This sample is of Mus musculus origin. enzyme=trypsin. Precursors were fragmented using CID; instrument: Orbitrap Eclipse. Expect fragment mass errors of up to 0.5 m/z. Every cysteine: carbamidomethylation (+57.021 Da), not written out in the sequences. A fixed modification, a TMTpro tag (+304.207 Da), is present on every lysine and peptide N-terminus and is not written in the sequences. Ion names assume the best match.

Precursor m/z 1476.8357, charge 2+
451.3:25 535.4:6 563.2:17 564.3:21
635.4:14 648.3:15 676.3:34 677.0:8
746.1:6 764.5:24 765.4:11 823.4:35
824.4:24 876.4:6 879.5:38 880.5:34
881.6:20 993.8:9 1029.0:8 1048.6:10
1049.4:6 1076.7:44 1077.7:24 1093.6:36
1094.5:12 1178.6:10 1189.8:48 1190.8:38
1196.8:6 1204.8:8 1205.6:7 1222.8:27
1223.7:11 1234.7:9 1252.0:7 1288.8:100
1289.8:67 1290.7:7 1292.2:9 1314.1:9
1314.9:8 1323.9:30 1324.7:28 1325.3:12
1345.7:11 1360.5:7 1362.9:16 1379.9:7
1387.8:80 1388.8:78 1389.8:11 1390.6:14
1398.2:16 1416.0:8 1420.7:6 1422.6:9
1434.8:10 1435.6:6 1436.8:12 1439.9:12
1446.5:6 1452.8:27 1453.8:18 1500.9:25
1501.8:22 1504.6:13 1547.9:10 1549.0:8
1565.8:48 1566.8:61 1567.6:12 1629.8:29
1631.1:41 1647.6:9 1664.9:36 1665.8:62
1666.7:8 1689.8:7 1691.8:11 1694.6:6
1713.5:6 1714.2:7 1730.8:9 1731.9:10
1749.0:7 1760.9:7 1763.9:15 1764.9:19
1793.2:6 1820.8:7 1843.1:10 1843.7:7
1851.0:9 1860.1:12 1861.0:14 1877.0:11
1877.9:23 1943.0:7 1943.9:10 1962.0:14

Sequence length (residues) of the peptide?
Residue count: 21.

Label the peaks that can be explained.
  1288.8 b9
  1387.8 b10
  1388.8 b10 M+1
  1289.8 b9 M+1
  1565.8 y11
  1189.8 b8
  1076.7 b7
  879.5 y5
  1190.8 b8 M+1
  1093.6 y7
  1664.9 y12
  823.4 b4
  676.3 b3
  1323.9 y9
  1629.8 b12
  1222.8 y8
  1452.8 y10
  1500.9 b11
  451.3 y1
  764.5 y4
  824.4 b4 M+1
  1077.7 b7 M+1
  1501.8 b11 M+1
  564.3 y2
  1764.9 y13 M+1
  1453.8 y10 M+1
  563.2 b2
  648.3 a3
  1763.9 y13
  635.4 y3
  1094.5 y7 M+1
  765.4 y4 M+1
  1877.0 y14
  1223.7 y8 M+1
  1048.6 a7
  1434.8 y10-H2O
  1943.9 b15-H2O M+1
  1943.0 b15-H2O
  1435.6 y10-H2O M+1
  535.4 a2

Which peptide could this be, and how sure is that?
EEIFGPVLVVLETETLDEAIK (high)

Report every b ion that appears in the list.
b2, b3, b4, b7, b8, b9, b10, b11 and b12.